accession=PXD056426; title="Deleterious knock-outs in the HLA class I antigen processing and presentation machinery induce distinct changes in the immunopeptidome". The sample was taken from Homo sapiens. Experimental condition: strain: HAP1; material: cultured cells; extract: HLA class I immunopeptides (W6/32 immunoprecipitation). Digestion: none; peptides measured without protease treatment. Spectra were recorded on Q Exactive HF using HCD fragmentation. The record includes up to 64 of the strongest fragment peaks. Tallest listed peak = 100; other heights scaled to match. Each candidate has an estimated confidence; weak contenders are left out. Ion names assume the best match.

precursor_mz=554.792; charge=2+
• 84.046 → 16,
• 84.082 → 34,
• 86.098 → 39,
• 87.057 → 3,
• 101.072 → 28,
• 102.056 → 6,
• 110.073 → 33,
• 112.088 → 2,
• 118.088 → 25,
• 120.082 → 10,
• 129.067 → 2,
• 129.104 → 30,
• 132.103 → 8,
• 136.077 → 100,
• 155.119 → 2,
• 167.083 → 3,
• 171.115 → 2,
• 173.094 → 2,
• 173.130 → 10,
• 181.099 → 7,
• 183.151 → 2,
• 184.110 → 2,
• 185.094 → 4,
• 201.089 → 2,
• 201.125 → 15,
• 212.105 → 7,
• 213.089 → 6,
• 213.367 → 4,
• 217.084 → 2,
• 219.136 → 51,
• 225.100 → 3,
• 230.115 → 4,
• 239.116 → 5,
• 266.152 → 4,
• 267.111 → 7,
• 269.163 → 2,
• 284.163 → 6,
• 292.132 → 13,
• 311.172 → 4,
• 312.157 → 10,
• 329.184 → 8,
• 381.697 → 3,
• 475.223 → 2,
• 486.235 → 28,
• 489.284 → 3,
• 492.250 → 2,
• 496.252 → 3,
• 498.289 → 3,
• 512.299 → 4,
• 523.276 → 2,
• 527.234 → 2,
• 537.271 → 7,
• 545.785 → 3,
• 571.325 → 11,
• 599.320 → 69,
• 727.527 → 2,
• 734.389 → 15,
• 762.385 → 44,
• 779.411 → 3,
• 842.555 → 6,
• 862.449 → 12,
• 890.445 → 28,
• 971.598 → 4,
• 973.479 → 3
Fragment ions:
118.088 → y1 +V
219.136 → y2 +T
486.235 → b4
599.320 → b5 +I
762.385 → b6 +Y
381.697 → b6++
890.445 → b7 +Q
496.252 → b8++ +T
201.125 → y2-H2O
329.184 → y3-H2O
492.250 → y4-H2O
973.479 → b8-H2O
571.325 → a5
734.389 → a6
862.449 → a7
545.785 → prec-H2O++
173.094 → EA-CO internal
201.089 → EA internal
212.105 → QT-H2O internal
230.115 → QT internal
292.132 → YQ internal
84.046 → immonium E-H2O
86.098 → immonium L/I
101.072 → immonium Q
102.056 → immonium E
112.088 → immonium R-NH3
136.077 → immonium Y
Suggested sequence: REAEIYQTV (confidence 99%)
Modifications: none | Formula: C48H77N13O17 | Monoisotopic mass: 1107.5560 Da | Matched intensity: 69% | Backbone bonds with an ion: 5 of 8